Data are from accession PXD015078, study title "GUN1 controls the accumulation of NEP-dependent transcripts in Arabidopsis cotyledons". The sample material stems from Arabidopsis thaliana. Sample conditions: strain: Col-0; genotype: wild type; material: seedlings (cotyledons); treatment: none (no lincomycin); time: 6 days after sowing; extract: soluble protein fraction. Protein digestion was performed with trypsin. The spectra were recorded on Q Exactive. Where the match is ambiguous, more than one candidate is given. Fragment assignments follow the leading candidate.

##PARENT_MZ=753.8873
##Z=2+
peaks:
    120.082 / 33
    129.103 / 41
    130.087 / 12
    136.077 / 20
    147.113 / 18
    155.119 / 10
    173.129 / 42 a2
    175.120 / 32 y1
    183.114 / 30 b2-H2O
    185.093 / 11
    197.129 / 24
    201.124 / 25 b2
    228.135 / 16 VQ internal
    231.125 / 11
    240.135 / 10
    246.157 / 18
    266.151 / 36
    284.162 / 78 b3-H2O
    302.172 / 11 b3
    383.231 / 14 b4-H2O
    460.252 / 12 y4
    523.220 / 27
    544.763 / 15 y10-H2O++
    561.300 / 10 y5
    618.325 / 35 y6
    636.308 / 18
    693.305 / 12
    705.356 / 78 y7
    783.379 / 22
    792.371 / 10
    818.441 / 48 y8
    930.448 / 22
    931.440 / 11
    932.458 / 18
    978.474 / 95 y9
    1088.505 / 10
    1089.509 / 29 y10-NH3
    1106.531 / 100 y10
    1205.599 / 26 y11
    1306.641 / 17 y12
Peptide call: VTTVQC[Carbamidomethyl]LSGTGS[Formyl]LR [fairly high, 85%]
Modifications: carbamidomethylation on C6 and formylation on S12; Formula: C61H107N19O23S; Mass error: +6.1 ppm; Matched intensity: 64%; Cleavages seen: 10 of 13; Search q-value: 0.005; Stretches of unproven order: V1-T2, G11-L13